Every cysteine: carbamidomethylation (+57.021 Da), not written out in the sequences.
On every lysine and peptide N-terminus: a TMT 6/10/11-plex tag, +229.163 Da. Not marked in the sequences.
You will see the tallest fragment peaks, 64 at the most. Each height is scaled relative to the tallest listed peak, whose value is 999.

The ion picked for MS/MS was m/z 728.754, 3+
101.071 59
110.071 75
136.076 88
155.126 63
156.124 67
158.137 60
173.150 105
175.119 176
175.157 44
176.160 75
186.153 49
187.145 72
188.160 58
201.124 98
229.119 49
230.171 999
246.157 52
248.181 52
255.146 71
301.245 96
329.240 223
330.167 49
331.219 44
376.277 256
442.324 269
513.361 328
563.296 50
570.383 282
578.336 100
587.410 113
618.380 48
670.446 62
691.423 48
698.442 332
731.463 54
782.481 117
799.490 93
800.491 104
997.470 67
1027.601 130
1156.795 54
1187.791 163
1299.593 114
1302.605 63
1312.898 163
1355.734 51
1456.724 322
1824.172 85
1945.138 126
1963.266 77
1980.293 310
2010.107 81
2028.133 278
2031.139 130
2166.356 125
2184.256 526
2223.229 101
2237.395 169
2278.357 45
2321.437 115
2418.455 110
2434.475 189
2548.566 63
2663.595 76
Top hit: TSYETADKVLQNK, probability 90%
PTMs: only the fixed ones; Calculated mass: 2183.2406 Da; Bonds covered: 5 of 12; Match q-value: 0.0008; From protein: Calpain-7 (CAPN7, Q9Y6W3); Location: 123-135; Precursor neutral mass: 2183.240 Da; Residues whose order the peaks leave open: S2-D7, K8-V9, Q11-N12
Fragment annotation:
- 376.277: y1
- 618.380: y3
- 731.463: y4
- 1187.791: y6
- 331.219: b1
- 997.470: b7
- 2184.256: p
- 101.071: immonium Q
- 136.076: immonium Y
- 230.171: cleaved tag

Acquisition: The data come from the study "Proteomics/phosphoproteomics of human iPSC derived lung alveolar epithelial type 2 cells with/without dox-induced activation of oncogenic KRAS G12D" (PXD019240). Sample origin: Homo sapiens. Protease: trypsin. Source instrument: Q Exactive HF-X. Fragment m/z values are singly charged equivalents where a charge could be assigned, and as recorded otherwise.